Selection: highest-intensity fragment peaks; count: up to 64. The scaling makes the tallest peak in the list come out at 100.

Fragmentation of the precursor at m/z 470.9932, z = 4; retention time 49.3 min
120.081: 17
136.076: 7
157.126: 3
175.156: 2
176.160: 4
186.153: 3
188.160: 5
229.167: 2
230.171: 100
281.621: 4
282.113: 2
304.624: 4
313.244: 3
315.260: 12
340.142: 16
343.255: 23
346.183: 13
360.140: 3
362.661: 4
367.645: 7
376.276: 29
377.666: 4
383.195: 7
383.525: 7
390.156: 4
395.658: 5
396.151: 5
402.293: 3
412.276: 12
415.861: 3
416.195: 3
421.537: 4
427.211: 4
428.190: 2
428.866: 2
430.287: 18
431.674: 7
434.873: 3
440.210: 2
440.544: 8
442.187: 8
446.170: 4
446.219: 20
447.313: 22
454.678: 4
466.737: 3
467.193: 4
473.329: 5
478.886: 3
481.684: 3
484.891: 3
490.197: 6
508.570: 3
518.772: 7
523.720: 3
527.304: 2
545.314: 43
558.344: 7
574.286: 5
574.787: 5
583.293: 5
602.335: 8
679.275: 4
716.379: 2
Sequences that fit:
* [TMT6plex]-LSDGNEYLFQAK[TMT6plex] plus a calcium ion in place of two protons (+37.947 Da), site not determined	strong
Protein: Spectrin beta chain, non-erythrocytic 1 (Sptbn1, Q62261)
Organism: Mus musculus
Precursor neutral mass: 1879.944 Da
Matched peaks:
| m/z | ion |
|---|---|
| 120.081 | F immonium |
| 136.076 | Y immonium |
| 230.171 | cleaved tag |
| 315.260 | a1 |
| 343.255 | b1 |
| 376.276 | y1 |
| 402.293 | a2 |
| 412.276 | b2-H2O |
| 430.287 | b2 |
| 447.313 | y2 |
| 466.737 | precursor-NH3^4 |
| 527.304 | b3-H2O |
| 545.314 | b3 |
| 558.344 | y3-NH3 |
| 574.286 | y7-H2O^2 |
| 574.787 | y7-H2O^2 iso1 |
| 583.293 | y7^2 |
| 602.335 | b4 |
| 716.379 | b5 |

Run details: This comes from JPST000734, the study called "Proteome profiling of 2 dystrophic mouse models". Sample origin: Mus musculus. Conditions of this sample: strain: C57BL/6 background; material: tibialis anterior muscle; health: mixed: healthy and Duchenne muscular dystrophy models; multiplexed genotypes: wild type, mdx, mdx52 (3 mice each); fraction: IEF fraction 37. Digest: trypsin. Spectra were recorded on Q Exactive using HCD fragmentation.